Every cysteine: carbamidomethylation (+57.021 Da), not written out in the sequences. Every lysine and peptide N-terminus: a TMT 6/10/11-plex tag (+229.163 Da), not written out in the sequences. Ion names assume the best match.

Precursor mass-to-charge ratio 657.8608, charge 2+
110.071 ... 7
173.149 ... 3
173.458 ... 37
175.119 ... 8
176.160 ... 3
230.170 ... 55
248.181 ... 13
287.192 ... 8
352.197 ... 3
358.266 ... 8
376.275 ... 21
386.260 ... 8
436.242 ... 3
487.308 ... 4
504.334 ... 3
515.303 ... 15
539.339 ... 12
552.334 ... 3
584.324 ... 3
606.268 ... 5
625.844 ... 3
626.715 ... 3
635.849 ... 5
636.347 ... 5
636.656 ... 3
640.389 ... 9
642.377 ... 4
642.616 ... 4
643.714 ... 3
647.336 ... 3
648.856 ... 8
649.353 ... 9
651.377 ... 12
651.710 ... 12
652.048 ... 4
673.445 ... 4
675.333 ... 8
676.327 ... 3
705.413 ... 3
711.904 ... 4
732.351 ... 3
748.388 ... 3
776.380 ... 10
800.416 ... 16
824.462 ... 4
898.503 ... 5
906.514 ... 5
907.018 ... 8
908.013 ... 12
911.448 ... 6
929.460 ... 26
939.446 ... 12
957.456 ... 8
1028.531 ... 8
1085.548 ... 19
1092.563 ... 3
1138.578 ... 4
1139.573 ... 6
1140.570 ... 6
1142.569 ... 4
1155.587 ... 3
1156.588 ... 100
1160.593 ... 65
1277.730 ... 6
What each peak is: 376.275 (y1 +K) | 539.339 (y2 +Y) | 640.389 (y3 +T) | 800.416 (y4 +C) | 929.460 (y5 +E) | 1028.531 (y6 +V) | 287.192 (b1 +G) | 386.260 (b2 +V) | 515.303 (b3 +E) | 675.333 (b4 +C) | 776.380 (b5 +T) | 939.446 (b6 +Y) | 911.448 (y5-H2O) | 358.266 (a2) | 487.308 (a3) | 647.336 (a4) | 748.388 (a5) | 648.856 (parent-H2O^2+) | 649.353 (parent-NH3^2+) | 230.170 (cleaved tag)
Hits:
  GVECTYK: 99%
Mass error: +1.2 ppm | Matched intensity: 37% | Backbone bonds with an ion: 6 of 6 | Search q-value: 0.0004 | Source protein: Mucin-5AC (MUC5AC, P98088) | Order taken from the database: none

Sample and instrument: The sample is from Homo sapiens. Sample conditions: material: sperm from semen; clinical group: normal. Digestion was done with trypsin. Instrument: Orbitrap Fusion, HCD.